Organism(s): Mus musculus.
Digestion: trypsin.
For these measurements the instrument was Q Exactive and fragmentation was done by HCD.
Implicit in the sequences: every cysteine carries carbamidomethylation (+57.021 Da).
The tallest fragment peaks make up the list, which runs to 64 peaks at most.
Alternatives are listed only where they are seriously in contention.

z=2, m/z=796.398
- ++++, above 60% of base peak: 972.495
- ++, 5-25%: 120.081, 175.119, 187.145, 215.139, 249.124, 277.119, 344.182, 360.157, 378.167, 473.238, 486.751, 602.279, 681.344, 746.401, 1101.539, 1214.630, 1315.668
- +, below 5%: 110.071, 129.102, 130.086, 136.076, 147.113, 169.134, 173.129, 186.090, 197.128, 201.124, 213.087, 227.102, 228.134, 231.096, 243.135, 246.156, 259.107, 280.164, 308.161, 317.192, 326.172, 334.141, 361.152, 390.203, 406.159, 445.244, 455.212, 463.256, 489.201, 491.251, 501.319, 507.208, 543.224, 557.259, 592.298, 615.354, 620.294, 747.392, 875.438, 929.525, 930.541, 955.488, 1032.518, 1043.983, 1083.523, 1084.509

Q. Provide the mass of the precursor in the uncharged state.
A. Using (m/z − 1.00728) × 2, the mass is 1590.781 Da.

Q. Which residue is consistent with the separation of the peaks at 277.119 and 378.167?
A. Taking the difference yields 101.048, in agreement with threonine (T), residue mass 101.048.

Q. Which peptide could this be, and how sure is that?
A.
1) FETLEPEMNALAAR | 99%

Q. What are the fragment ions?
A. immonium F 120.081; y1 175.119; int(TL-CO) 187.145; int(TL-H2O) 197.128; int(ET-H2O) 213.087; int(TL) 215.139; int(EP) 227.102; int(ET) 231.096; int(LE) 243.135; y2 246.156; a2 249.124; b2-H2O 259.107; b2 277.119; y3 317.192; int(ETL-H2O) 326.172; int(ETL) 344.182; b3-H2O 360.157; b3 378.167; a4 463.256; b4-H2O 473.238; y9^2 486.751; b4 491.251; y5 501.319; int(PEMNA) 543.224; a5 592.298; b5-H2O 602.279; y6 615.354; b5 620.294; y7 746.401; y8 875.438; y9 972.495; y10-H2O 1083.523; y10-NH3 1084.509; y10 1101.539; y11 1214.630; y12 1315.668

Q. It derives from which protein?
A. Spectrin beta chain (Sptbn2, Q68FG2), residues 894 to 907.

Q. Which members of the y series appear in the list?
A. y1, y2, y3, y5, y6, y7, y8, y9, y10, y11 and y12.

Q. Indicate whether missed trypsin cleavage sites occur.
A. No.